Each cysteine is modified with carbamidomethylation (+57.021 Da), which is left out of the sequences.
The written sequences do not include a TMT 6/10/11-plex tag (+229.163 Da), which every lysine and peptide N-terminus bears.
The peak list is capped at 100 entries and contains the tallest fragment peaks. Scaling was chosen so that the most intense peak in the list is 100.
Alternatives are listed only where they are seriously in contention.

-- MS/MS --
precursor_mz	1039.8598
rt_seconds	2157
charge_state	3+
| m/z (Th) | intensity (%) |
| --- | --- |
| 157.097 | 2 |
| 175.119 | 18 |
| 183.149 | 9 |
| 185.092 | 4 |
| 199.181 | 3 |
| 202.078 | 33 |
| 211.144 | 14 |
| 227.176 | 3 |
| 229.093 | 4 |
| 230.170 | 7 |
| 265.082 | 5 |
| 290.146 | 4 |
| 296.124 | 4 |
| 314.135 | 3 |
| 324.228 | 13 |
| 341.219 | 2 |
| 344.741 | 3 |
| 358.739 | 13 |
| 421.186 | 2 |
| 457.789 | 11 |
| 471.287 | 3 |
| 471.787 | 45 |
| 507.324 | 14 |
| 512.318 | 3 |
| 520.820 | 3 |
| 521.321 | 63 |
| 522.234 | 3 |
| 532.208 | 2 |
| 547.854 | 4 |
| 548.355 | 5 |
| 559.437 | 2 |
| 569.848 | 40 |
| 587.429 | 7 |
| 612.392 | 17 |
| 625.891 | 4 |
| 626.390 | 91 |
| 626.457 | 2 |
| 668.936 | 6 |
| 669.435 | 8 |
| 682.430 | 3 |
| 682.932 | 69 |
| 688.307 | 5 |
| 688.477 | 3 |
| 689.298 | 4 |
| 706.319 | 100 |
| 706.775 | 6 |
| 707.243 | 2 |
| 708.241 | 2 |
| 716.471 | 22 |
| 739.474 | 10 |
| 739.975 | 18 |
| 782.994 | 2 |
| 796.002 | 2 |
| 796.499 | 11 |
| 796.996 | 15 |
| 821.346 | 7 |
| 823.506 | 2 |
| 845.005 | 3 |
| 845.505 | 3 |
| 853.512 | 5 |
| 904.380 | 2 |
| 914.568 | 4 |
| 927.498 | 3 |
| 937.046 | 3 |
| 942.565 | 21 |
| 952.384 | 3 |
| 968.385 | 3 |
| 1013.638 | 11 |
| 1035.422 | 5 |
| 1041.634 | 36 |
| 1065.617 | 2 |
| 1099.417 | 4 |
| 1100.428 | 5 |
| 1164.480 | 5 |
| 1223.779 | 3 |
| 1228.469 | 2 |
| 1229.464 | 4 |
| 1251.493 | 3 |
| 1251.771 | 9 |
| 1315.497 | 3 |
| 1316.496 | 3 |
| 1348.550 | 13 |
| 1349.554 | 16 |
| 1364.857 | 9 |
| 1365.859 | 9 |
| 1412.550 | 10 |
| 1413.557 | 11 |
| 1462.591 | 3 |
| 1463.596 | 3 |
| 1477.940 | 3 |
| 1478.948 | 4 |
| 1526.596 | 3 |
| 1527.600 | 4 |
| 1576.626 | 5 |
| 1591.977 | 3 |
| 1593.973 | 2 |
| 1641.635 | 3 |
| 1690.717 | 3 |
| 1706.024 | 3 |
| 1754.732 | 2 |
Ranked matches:
#1 KEPEVPILINNPSEM(ox)MDPSTMDR (confidence 0.60)
#2 KEPEVPILINNPSEMM(ox)DPSTMDR (confidence 0.40)
Localization is not certain.
From protein: Elongation factor 4 (lepA, A0A411DS79)
Observed mass: 3116.558 Da
Fragment ions, assuming the first:
internal PS-CO: 157.097
y1: 175.119
internal PI-CO: 183.149
internal PS: 185.092
internal IL-CO: 199.181
internal PI: 211.144
internal IL: 227.176
internal NN: 229.093
cleaved tag: 230.170
y2: 290.146
internal PSE-H2O: 296.124
internal PSE: 314.135
internal PIL: 324.228
internal LIN: 341.219
b2++: 358.739
y3: 421.186
b4++: 471.787
b5-H2O++: 512.318
b5++: 521.321
y4: 522.234
internal PSTMD: 532.208
a1: 559.437
b6++: 569.848
b1: 587.429
b7++: 626.390
b8++: 682.932
y6-H2O: 688.307
a2: 688.477
y6-NH3: 689.298
y6: 706.319
y12++: 706.775
internal PSEM(ox)MD: 707.243
b2: 716.471
b9++: 739.474
b10++: 796.499
b10++ 13C: 796.996
y7: 821.346
b11-NH3++: 845.005
b11-NH3++ 13C: 845.505
b11++: 853.512
a4: 914.568
b13-NH3++: 937.046
b4: 942.565
y8: 952.384
a5: 1013.638
y9-CH4SO: 1035.422
b5: 1041.634
y9: 1099.417
y9 13C: 1100.428
a7: 1223.779
y10: 1228.469
y11-CH4SO: 1251.493
b7: 1251.771
y11: 1315.497
y11 13C: 1316.496
y12-CH4SO: 1348.550
y12-CH4SO 13C: 1349.554
b8: 1364.857
b8 13C: 1365.859
y12: 1412.550
y12 13C: 1413.557
y13-CH4SO: 1462.591
y13-CH4SO 13C: 1463.596
b9: 1477.940
b9 13C: 1478.948
y13: 1526.596
y13 13C: 1527.600
b10: 1591.977
b11: 1706.024

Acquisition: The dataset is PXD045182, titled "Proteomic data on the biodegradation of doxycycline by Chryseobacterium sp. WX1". The sample material stems from Chryseobacterium sp. P567. Conditions of this sample: strain: WX1; material: cells; time: 24 h; medium: doxycycline degradation medium. Peptides were produced with trypsin as the protease. These are HCD spectra acquired on Orbitrap Exploris 480.